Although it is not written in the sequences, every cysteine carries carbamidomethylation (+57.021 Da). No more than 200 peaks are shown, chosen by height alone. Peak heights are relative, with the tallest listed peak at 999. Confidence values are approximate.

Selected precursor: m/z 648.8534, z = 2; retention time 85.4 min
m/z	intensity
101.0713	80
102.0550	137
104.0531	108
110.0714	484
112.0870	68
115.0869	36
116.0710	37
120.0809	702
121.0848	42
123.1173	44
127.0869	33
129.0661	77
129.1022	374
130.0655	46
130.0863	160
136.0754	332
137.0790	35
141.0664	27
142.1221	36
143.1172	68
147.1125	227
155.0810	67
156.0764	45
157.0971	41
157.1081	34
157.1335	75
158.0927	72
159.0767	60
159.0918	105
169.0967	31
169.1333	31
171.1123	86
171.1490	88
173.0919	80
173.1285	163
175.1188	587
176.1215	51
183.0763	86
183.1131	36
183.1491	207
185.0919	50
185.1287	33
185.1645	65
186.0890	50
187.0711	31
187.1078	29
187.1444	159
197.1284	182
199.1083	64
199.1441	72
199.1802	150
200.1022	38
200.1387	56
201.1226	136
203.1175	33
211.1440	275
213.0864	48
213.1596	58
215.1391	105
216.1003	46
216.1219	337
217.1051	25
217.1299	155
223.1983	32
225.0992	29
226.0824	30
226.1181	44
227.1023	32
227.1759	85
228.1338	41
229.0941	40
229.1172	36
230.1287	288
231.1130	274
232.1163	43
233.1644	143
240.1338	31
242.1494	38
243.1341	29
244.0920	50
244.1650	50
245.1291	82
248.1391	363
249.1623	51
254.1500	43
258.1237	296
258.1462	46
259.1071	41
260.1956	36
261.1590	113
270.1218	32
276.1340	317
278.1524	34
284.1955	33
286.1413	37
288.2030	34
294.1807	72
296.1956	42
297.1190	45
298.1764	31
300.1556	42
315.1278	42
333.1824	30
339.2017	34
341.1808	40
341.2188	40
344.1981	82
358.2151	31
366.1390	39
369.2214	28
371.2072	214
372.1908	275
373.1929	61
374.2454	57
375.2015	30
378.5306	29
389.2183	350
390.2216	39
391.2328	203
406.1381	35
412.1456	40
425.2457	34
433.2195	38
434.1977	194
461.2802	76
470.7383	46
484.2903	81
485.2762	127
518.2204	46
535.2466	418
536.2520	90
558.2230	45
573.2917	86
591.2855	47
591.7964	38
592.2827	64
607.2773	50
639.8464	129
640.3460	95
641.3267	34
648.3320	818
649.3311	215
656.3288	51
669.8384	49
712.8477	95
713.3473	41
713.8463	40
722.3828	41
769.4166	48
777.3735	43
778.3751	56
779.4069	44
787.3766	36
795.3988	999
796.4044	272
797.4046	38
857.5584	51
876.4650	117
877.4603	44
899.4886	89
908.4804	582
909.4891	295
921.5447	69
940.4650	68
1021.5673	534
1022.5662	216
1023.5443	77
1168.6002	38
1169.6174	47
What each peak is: a1 (101.0713); immonium R-NH3 (112.0870); immonium F (120.0809); immonium F isotope (121.0848); int. TG-H2O (141.0664); y1-H2O (157.1081); y1-NH3 (158.0927); int. TG (159.0767); y1 (175.1188); y1 isotope (176.1215); int. LT-CO (187.1444); int. LT-H2O (197.1284); int. LL-CO (199.1802); int. LT (215.1391); int. LL (227.1759); int. FL-CO (233.1644); a2 (248.1391); b2-H2O (258.1237); b2-NH3 (259.1071); int. FL (261.1590); b2 (276.1340); b3-H2O (371.2072); b3-NH3 (372.1908); b3-NH3 isotope (373.1929); int. FLL (374.2454); b3 (389.2183); b3 isotope (390.2216); y4 (434.1977); b4-H2O (484.2903); b4-NH3 (485.2762); y5-NH3 (518.2204); y5 (535.2466); y5 isotope (536.2520); precursor-H2O++ (639.8464); precursor-H2O++ isotope (640.3460); y7-NH3 (778.3751); y7 (795.3988); y7 isotope (796.4044); y7 2nd isotope (797.4046); y8 (908.4804); y8 isotope (909.4891); y9 (1021.5673); y9 isotope (1022.5662)
Best hit: QFLLFLTGSDR, 99%
Mods: none
Molecular formula: C60H93N15O17
Precursor neutral mass: 1295.692 Da
Residues the ladder does not order: Q1-F2, F5-L6, G8-D10

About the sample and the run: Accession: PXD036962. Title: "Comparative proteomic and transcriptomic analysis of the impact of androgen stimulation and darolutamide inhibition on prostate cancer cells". This sample is of Homo sapiens origin. Proteolysis was carried out with trypsin. Setup: Q Exactive Plus, HCD.